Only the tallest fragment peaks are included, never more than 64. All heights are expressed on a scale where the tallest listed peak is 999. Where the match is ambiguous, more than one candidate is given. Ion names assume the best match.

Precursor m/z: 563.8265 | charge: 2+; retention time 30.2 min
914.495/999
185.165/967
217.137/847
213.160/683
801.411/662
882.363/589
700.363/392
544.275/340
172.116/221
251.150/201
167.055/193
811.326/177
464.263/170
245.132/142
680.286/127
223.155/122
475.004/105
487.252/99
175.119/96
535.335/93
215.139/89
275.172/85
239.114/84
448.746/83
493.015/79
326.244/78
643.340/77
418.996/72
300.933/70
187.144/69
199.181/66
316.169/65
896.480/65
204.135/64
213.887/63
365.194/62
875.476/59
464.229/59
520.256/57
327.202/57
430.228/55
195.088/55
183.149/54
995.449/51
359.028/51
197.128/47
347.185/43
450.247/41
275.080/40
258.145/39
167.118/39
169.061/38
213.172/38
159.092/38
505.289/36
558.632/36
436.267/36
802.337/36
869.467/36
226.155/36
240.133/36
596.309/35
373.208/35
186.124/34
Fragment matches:
373.208	y3 +PEK
430.228	y4 +G
487.252	y5 +G
544.275	y6 +G
643.340	y7 +V
700.363	y8 +G
801.411	y9 +T
914.495	y10 +L
213.160	b2 +VI
326.244	b3 +L
258.145	y2-18
896.480	y10-18
448.746	y10-18^2+
505.289	y11-18^2+
185.165	a2
187.144	int. LT-28
197.128	int. LT-18
215.139	int. LT
Sequence: VILTGVGGGPEK
Certainty: 99%
Modifications: none
Elemental formula: C50H87N13O16
Monoisotopic mass: 1125.6394 Da
Explained intensity: 50%
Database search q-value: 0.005
Observed mass: 1125.638 Da

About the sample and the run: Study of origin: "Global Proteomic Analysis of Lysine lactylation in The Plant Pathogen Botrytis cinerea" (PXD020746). Protease for the digest: trypsin. The mass spectrometer used was Q Exactive HF, with HCD as the fragmentation method.